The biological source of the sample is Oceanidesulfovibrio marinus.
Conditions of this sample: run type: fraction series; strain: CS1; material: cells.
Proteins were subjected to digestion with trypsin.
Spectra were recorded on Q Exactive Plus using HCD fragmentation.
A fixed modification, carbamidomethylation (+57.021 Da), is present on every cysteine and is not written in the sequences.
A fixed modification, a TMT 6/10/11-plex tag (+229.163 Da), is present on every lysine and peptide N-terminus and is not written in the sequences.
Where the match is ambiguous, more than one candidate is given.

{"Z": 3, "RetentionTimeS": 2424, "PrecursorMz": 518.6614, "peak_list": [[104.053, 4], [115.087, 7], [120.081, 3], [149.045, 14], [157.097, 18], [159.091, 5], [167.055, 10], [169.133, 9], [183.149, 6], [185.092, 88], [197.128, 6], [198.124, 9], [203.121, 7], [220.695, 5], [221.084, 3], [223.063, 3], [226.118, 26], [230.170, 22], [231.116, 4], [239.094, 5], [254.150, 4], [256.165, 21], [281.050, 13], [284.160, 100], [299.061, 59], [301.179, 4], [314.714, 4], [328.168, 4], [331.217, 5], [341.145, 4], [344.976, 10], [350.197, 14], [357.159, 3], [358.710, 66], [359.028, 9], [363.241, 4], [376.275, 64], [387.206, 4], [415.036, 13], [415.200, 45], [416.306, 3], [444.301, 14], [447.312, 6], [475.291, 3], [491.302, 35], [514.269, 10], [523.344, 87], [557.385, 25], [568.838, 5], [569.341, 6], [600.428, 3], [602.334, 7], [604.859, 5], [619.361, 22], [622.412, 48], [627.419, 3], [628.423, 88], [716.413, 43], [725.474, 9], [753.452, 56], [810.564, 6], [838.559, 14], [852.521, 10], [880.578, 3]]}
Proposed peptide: TILAPIPQDK (prob. 99%)
Chemical formula: C66[13C]8H126N14[15N]2O19; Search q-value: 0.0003; Observed mass: 1552.962 Da; Residues whose order the peaks leave open: none
Peak annotations: 628.423 b4; 358.710 y4++; 376.275 y1; 716.413 y4; 491.302 y2; 557.385 b3; 619.361 y3; 230.170 whole tag; 350.197 y4-NH3++; 444.301 b2; 838.559 b6; 725.474 b5; 602.334 y3-NH3; 810.564 a6; 331.217 b1; 301.179 y3-H2O++; 341.145 int. PQD; 600.428 a4; 416.306 a2